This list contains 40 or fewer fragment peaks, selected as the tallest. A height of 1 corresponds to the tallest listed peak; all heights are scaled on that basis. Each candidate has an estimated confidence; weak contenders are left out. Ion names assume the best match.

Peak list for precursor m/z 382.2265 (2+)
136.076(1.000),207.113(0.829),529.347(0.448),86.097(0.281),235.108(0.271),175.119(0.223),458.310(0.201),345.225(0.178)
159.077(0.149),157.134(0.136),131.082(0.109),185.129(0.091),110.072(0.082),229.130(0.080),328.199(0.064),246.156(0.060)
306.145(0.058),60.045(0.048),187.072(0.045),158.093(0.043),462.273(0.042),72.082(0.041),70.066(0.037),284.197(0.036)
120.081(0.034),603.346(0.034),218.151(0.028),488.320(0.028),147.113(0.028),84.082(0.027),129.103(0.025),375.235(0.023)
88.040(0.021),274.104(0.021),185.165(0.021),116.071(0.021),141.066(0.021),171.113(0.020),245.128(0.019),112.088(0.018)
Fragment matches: 175.12 -> y1 +R | 246.16 -> y2 +A | 345.23 -> y3 +V | 458.31 -> y4 +I | 529.35 -> y5 +A | 235.11 -> b2 +AY | 306.15 -> b3 +A | 158.09 -> y1-NH3 | 229.13 -> y2-NH3 | 328.20 -> y3-NH3 | 207.11 -> a2 | 157.13 -> int(AI-CO) | 171.11 -> int(VA) | 185.13 -> int(AI) | 284.20 -> int(AIV) | 72.08 -> V immonium | 86.10 -> L/I immonium | 112.09 -> R-NH3 immonium | 136.08 -> Y immonium
Proposed peptides:
1) AYAIVAR 0.99
Precursor error: -0.5 ppm
Backbone bonds with an ion: 5 of 6
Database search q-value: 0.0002
Measured neutral mass: 762.438 Da

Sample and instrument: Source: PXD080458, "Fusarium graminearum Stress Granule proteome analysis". Sample source (organism): Fusarium graminearum. Experimental condition: extract: stress granule-enriched fraction. The proteins were cleaved with trypsin. The spectra were recorded on Q Exactive.